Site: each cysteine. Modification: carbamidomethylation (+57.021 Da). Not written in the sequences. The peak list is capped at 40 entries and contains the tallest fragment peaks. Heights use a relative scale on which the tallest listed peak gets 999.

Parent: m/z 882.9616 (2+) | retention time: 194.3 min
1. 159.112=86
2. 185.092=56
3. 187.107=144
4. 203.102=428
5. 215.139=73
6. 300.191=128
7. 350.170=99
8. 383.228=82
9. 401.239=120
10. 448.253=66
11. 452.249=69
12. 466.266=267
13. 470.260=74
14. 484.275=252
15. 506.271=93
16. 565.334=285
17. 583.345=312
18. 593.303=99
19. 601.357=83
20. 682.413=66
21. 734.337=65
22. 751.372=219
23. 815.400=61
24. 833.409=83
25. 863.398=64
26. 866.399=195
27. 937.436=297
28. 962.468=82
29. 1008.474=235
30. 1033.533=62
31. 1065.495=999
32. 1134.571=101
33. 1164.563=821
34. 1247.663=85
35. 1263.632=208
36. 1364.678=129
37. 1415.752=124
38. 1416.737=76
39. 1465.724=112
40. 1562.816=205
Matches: {"SVITTVVGAADSASRFPS": "99%"}
PTMs: none; Chemical formula: C76H125N21O27; Calculated monoisotopic mass: 1763.9054 Da; Precursor error: +1.9 ppm; Bonds covered: 14 of 17; Measured neutral mass: 1763.909 Da; Termini: one end was not made by the enzyme
What each peak is: 159.112 = a2; 185.092 = y2-H2O; 187.107 = b2; 203.102 = y2; 215.139 = int IT; 300.191 = b3; 350.170 = y3; 383.228 = b4-H2O; 401.239 = b4; 484.275 = b5-H2O; 506.271 = y4; 583.345 = b6-H2O; 593.303 = y5; 601.357 = b6; 682.413 = b7-H2O; 751.372 = y7; 866.399 = y8; 937.436 = y9; 1008.474 = y10; 1065.495 = y11; 1164.563 = y12; 1263.632 = y13; 1364.678 = y14; 1415.752 = b15; 1465.724 = y15; 1562.816 = b16

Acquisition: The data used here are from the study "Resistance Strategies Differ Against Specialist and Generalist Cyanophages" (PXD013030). The sample: organism: Synechococcus; treatment: cyanophage infection. Digestion: trypsin. Instrument: Q Exactive, HCD.